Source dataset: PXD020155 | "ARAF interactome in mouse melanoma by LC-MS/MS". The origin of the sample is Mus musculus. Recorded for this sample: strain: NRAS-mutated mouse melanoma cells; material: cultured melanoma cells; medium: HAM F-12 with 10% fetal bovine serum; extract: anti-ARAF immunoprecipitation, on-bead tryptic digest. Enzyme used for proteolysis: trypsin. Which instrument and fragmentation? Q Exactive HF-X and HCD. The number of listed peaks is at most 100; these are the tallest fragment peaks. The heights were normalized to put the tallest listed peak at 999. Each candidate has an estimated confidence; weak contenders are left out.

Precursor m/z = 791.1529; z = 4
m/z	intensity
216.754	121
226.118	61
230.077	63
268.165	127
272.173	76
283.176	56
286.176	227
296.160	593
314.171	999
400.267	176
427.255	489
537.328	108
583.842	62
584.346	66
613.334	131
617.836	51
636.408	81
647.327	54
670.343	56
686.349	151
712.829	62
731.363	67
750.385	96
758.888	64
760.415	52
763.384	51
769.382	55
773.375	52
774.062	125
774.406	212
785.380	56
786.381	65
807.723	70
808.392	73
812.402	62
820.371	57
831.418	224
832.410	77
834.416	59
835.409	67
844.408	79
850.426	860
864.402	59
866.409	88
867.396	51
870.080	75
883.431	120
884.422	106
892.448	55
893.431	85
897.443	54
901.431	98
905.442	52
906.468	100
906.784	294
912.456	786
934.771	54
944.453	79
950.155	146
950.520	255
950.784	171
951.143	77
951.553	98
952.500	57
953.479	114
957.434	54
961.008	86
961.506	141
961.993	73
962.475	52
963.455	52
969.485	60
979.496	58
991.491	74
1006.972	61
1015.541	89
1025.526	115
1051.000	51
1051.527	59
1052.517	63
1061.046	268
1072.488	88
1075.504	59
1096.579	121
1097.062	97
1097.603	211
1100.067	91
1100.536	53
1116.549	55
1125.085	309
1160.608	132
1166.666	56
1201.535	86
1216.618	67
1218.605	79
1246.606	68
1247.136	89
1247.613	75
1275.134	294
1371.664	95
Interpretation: (ac)-ASLLWGGDAGAAESERLNSHFSNLVHPRK [near certain]
Molecular formula: C138H213N43O43
Calculated monoisotopic mass: 3160.5802 Da
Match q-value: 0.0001
Protein: ATP-dependent RNA helicase DDX25 (Ddx25, Q9QY15)
Protein positions: 2-30
Taxon: Mus musculus
Residues the ladder does not order: A1-L3, S14-S19, F21-V25, P27-K29
Peak labels:
* 230.077 = int. GGD
* 286.176 = a3
* 296.160 = b3-H2O
* 314.171 = b3
* 400.267 = y3
* 427.255 = b4
* 537.328 = y4
* 613.334 = b5
* 617.836 = y10++
* 670.343 = b6
* 750.385 = y20+++
* 774.062 = y21+++
* 812.402 = y22+++
* 831.418 = y23+++
* 850.426 = y24+++
* 912.456 = y25+++
* 950.155 = y26+++
* 952.500 = y16-NH3++
* 961.008 = y16++
* 961.506 = y16++ 13C
* 1025.526 = y17++
* 1052.517 = y18-NH3++
* 1061.046 = y18++
* 1096.579 = y19++
* 1097.603 = y9
* 1116.549 = y20-NH3++
* 1125.085 = y20++
* 1160.608 = y21++
* 1246.606 = y23++
* 1275.134 = y24++